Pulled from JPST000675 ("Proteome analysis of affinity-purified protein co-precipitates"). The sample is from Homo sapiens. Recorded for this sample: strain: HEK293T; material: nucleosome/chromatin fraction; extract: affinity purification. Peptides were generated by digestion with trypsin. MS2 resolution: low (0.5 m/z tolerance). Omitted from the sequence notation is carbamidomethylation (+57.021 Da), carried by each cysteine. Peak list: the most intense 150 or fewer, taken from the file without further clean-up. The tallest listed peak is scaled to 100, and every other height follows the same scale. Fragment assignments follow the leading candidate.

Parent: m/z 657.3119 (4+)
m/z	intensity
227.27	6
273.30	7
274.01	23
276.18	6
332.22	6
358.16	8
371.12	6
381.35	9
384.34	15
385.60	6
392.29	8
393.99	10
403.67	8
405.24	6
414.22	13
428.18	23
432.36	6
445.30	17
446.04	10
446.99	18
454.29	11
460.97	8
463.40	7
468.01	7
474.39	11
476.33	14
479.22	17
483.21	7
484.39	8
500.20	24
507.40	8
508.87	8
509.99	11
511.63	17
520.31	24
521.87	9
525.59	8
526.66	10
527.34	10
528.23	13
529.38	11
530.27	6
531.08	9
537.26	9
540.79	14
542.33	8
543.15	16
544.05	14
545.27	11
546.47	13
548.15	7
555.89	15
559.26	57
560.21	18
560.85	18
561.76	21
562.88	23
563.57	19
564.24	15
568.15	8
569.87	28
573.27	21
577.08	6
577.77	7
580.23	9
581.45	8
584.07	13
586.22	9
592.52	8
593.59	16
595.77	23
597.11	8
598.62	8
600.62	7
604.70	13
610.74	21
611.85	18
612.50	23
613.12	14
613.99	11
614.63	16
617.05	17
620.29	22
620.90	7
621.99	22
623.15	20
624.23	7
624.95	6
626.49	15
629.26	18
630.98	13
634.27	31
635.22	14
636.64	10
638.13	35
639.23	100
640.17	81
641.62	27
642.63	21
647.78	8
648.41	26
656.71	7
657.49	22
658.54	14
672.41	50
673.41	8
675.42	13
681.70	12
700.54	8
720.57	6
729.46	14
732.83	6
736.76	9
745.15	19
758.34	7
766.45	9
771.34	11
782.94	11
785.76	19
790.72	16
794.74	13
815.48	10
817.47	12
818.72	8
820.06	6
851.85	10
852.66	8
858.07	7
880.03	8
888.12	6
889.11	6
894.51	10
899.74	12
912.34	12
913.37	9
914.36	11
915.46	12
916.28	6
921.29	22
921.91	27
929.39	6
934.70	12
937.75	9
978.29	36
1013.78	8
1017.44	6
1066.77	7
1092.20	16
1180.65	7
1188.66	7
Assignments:
y(3): 332.22
y(4): 445.30
y(5): 559.26
y(6): 672.41
y(8): 914.36
y(11)^2: 630.98
y(13)^2: 745.15
y(14)^2: 794.74
y(17)^2: 937.75
y(21)^2: 1180.65
b(4): 528.23
b(10)^2: 569.87
b(11)^2: 634.27
b(17)^2: 978.29
b(5)-H2O: 638.13
b(5)-NH3: 639.23
y(5) isotope: 560.21
y(6) isotope: 673.41
Best hit: EHNFQPGDNVEVCEGELINLQGK, 99%
Calculated monoisotopic mass: 2625.2129 Da; Explained intensity: 22%; Cleavages seen: 12 of 22; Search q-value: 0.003; Source protein: Transcription elongation factor SPT5 (SUPT5H, O00267); Taxon: Homo sapiens; Precursor neutral mass: 2625.218 Da